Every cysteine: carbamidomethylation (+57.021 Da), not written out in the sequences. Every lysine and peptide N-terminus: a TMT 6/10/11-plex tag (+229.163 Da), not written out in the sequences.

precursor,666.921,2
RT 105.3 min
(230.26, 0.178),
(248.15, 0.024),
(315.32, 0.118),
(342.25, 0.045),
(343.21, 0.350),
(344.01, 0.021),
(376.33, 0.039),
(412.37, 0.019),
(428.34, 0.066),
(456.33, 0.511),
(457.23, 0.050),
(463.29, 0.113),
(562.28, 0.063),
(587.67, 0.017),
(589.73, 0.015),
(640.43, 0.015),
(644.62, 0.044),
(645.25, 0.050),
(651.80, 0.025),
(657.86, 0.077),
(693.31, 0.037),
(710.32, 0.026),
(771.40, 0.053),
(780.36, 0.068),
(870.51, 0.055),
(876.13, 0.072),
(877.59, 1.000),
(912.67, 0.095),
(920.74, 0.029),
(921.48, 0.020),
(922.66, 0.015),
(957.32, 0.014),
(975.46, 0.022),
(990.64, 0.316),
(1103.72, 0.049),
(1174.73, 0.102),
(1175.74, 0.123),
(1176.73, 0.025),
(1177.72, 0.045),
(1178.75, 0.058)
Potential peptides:
#1 ILPSMVSK (0.99)
Share of listed intensity explained: 72%
Bonds covered: 7 of 7
Protein match: Dolichol-phosphate mannosyltransferase subunit 1 (PAPYR_4204, A0ABQ8UKS7)
Fragment annotation:
y1 376.33
y2 463.29
y3 562.28
y4 693.31
y5 780.36
y6 877.59
y7 990.64
b1 343.21
b2 456.33
b4 640.43
b5 771.40
b6 870.51
a1 315.32
a2 428.34
precursor-H2O^2+ 657.86
b2 isotope 457.23

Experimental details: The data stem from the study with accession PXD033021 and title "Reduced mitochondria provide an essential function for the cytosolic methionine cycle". The sample was taken from Paratrimastix pyriformis. Experimental condition: material: cells; tmt channels: differential centrifugation subcellular fractions (LOPIT). Proteins were cut into peptides with trypsin. Fragmentation by CID; spectra measured on Orbitrap Fusion. Fragment tolerance: 0.5 m/z.